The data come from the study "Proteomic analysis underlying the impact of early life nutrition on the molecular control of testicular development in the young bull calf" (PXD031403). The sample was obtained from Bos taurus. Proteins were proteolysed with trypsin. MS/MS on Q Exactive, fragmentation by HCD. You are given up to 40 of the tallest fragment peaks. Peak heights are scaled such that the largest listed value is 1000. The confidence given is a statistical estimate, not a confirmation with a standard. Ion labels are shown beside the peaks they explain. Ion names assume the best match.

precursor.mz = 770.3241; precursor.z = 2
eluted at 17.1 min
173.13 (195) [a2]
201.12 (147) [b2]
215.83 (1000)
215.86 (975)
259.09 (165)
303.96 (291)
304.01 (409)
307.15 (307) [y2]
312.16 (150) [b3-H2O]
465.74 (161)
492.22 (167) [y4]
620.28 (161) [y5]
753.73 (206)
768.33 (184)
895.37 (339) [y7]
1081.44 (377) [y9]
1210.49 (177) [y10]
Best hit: LSEEGEQM(ox)QNAC(cam)K
Probability correct: 0.99
Elemental formula: C59H98N18O26S2
Theoretical neutral mass: 1538.6341 Da
Cleavages seen: 7 of 12
Protein: Gem-associated protein 5 (GEMIN5, E1BJG3)
Location: 1347-1359
Organism: Bos taurus
Neutral mass: 1538.634 Da